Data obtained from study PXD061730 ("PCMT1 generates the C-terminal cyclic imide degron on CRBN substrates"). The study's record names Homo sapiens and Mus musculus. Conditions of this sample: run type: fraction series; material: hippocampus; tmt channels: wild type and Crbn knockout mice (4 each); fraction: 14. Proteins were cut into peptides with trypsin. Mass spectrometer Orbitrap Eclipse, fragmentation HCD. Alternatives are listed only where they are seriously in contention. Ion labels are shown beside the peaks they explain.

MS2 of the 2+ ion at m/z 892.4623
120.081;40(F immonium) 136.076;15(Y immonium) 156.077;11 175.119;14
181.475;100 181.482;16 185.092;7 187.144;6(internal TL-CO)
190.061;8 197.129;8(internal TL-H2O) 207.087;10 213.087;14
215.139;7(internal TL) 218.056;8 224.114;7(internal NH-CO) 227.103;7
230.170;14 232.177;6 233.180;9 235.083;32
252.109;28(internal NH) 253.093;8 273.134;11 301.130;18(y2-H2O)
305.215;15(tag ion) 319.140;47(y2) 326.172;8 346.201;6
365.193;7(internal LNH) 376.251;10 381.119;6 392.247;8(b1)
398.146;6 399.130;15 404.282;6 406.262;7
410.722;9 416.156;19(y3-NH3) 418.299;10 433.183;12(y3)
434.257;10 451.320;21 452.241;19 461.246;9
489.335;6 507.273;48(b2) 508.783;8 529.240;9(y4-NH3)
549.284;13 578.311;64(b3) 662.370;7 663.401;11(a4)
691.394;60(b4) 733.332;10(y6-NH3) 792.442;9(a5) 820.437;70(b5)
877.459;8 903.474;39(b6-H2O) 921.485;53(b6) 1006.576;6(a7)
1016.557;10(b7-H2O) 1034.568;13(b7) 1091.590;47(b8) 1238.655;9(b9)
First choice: (+304.21)-SDALETLGFLNHY (high, 99%)
Modifications: a TMTpro tag on the N-terminus | Formula: C75[13C]7H123N17[15N]2O25 | Mass error: -0.7 ppm | Share of listed intensity explained: 60% | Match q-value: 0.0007 | Termini: one end was not made by the enzyme | Order taken from the database: H12-Y13